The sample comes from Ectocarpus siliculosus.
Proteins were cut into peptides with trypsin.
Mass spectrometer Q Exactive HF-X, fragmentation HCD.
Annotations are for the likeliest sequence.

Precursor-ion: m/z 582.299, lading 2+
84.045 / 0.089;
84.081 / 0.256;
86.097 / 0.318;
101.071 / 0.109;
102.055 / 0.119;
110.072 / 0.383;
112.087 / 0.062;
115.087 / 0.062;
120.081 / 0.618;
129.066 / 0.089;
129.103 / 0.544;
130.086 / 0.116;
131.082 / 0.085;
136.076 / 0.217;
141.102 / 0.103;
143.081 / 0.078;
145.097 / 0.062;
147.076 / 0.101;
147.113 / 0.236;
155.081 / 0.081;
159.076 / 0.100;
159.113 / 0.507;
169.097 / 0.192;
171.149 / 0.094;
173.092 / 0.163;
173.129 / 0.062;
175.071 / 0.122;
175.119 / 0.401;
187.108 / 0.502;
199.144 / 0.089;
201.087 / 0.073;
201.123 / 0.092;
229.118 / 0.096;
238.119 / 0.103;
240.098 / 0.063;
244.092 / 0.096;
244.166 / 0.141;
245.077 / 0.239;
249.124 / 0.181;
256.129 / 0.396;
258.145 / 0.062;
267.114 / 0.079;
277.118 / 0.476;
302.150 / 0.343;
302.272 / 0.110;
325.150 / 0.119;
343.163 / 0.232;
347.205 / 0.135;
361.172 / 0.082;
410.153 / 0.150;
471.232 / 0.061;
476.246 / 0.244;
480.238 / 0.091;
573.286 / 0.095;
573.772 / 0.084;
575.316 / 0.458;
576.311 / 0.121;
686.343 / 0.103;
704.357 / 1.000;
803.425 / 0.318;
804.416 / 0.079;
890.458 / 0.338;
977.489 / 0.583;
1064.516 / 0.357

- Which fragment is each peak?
  imm(E-H2O) 84.045; imm(E) 102.055; imm(R-NH3) 112.087; internal TA-CO 145.097; internal SS-CO 147.076; internal TA-H2O 155.081; a2 159.113; b2-H2O 169.097; internal TA 173.092; internal SS 175.071; y1 175.119; b2 187.108; internal VE-CO 201.123; internal VE 229.118; b3-H2O 256.129; b4-H2O 343.163; y3 347.205; b4 361.172; y4 476.246; y9-H2O++ 480.238; y5 575.316; y6-H2O 686.343; y6 704.357; y7 803.425; y8 890.458; y9 977.489; y10 1064.516

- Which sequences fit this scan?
  VSSSVEVETAR - 0.99

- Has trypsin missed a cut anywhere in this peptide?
  None were missed.